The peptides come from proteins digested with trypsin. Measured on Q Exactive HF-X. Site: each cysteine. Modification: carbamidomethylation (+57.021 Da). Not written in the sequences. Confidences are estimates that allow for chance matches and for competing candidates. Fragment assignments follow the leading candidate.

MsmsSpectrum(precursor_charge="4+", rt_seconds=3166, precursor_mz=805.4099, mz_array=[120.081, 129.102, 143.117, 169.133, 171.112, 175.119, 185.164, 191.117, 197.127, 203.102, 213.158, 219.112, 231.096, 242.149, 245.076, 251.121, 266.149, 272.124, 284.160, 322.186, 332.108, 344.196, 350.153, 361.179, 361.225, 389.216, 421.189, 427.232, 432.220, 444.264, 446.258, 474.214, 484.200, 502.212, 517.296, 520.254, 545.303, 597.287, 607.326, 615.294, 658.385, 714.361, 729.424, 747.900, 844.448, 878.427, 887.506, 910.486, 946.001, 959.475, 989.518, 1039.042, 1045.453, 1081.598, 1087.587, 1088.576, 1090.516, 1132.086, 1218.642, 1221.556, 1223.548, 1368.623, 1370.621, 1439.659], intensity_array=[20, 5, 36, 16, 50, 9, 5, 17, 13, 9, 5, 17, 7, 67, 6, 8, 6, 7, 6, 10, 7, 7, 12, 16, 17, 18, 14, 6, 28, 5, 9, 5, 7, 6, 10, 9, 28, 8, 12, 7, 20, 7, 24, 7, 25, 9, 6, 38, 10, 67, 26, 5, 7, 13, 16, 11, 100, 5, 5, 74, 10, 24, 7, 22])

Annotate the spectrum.
446.26,y(4)
517.30,y(5)
887.51,y(9)
444.26,y(9)^2
1081.60,y(11)
1218.64,y(12)
747.90,y(14)^2
910.49,y(17)^2
607.33,y(17)^3
946.00,y(18)^2
989.52,y(19)^2
1039.04,y(20)^2
1087.59,y(21)^2
231.10,b(2)
502.21,b(5)
615.29,b(6)
714.36,b(7)
1045.45,b(10)
129.10,y(1)-18
484.20,b(5)-18
597.29,b(6)-18
203.10,a(2)
474.21,a(5)
242.15,IAG internal
266.15,SPV-18 internal
272.12,DGV internal
284.16,SPV internal
332.11,DES internal

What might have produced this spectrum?
TEDGVLVDESPVSAPLDYLHGHGSLIAGLEK
Estimated confidence: firm, 99%

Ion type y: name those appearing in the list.
y4, y5, y9, y11, y12, y14, y17, y18, y19, y20 and y21.

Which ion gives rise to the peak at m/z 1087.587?
m/z 1087.587 is assigned as y(21)^2, that is, the last 21 residues (PVSAPLDYLHGHGSLIAGLEK), charge 2+.

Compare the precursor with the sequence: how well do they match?
A theoretical m/z of 805.4108 puts the error at -1.2 ppm.

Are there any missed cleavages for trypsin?
None.